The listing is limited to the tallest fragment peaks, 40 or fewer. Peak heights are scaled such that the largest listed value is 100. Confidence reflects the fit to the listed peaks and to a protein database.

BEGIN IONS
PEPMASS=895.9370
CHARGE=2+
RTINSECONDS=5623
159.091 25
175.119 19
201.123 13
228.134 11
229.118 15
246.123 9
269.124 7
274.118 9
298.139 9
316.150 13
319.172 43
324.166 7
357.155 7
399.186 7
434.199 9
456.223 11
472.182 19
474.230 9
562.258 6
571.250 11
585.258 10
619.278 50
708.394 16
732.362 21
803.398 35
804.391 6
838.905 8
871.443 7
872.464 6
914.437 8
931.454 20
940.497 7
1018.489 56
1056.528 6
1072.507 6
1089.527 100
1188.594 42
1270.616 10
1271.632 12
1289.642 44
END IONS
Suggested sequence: IDSWTVASQALGQDGSR
Confidence: firm
Molecular formula: C75H119N23O28 | Precursor error: -0.0 ppm | Bonds covered: 14 of 16 | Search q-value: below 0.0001 | Protein: D-alanyl-D-alanine carboxypeptidase/D-alanyl-D-alanine-endopeptidase (dacB, Q5LW91) | Position in protein: 245-261 | Protein's organism: Ruegeria pomeroyi | Measured neutral mass: 1789.859 Da | Order not shown by the fragments: I1-D2, G15-S16
Fragment matches: 159.091 -> imm(W); 175.119 -> y1; 201.123 -> a2; 229.118 -> b2; 246.123 -> SW-CO internal; 274.118 -> SW internal; 298.139 -> b3-H2O; 316.150 -> b3; 319.172 -> y3; 434.199 -> y4; 562.258 -> y5; 619.278 -> y6; 732.362 -> y7; 803.398 -> y8; 914.437 -> y9-NH3; 931.454 -> y9; 1018.489 -> y10; 1072.507 -> y11-NH3; 1089.527 -> y11; 1188.594 -> y12; 1271.632 -> y13-H2O; 1289.642 -> y13

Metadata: The study's record names Alteromonas macleodii and Ruegeria pomeroyi DSS-3. Conditions of this sample: strain: DSS-3; material: cells; medium: acetate. Enzymatic digestion was performed using trypsin. The measurements were made on Orbitrap Fusion.